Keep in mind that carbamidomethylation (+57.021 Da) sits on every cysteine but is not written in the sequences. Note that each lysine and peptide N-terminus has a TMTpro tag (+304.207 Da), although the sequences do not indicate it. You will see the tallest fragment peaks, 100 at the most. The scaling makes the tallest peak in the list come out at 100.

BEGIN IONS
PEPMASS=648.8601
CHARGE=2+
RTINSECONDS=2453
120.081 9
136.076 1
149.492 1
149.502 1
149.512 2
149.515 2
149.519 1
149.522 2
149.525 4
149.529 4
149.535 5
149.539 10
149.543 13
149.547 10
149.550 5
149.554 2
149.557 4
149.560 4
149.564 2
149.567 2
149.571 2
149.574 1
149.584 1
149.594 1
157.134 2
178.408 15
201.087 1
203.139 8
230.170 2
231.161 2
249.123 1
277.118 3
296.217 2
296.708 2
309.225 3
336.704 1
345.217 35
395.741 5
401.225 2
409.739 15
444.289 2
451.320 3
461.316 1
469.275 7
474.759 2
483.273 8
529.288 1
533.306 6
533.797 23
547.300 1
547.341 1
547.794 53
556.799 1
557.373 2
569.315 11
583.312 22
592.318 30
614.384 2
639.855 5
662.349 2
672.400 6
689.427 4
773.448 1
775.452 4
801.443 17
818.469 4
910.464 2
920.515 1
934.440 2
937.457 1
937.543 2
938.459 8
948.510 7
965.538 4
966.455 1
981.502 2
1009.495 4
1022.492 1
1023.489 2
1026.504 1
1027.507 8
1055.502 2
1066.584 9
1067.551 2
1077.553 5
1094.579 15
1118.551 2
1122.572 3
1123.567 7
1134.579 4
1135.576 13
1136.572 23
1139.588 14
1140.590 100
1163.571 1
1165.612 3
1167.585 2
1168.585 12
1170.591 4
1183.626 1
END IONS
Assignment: RIDEFEAL
Match probability: 98%
Calculated mass: 1295.7046 Da; Precursor error: +0.8 ppm; Share of listed intensity explained: 30%; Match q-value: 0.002; Protein match: Ezrin (EZR, P15311); Residues: 579-586; Organism: Homo sapiens; Observed mass: 1295.706 Da; Order not fixed by the main ion series: I2-D3
What each peak is:
y2: 203.139
b1: 461.316
b3: 689.427
b4: 818.469
b4(2+): 409.739
b5: 965.538
b5(2+): 483.273
b6: 1094.579
b6(2+): 547.794
b7: 1165.612
b7(2+): 583.312
b2-NH3: 557.373
b3-NH3: 672.400
b4-NH3: 801.443
b4-NH3(2+): 401.225
b5-NH3: 948.510
b5-NH3(2+): 474.759
b6-NH3: 1077.553
a5: 937.543
a6: 1066.584
precursor-H2O(2+): 639.855
Imm-F: 120.081

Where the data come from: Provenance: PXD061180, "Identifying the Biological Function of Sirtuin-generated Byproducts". Biological source: Homo sapiens. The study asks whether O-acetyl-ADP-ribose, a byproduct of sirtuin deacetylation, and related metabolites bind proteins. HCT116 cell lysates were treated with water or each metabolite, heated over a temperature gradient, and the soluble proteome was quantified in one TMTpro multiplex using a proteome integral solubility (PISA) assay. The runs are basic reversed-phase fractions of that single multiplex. Experimental condition: strain: HCT116; material: cell lysate; extract: soluble fraction after 48-58 °C heat gradient; multiplexed treatments: water control, O-acetyl-ADP-ribose, ADP-ribose, nicotinamide, NAD, AMP (1 mM each). For digestion, trypsin was used. These are HCD spectra acquired on Orbitrap Fusion Lumos.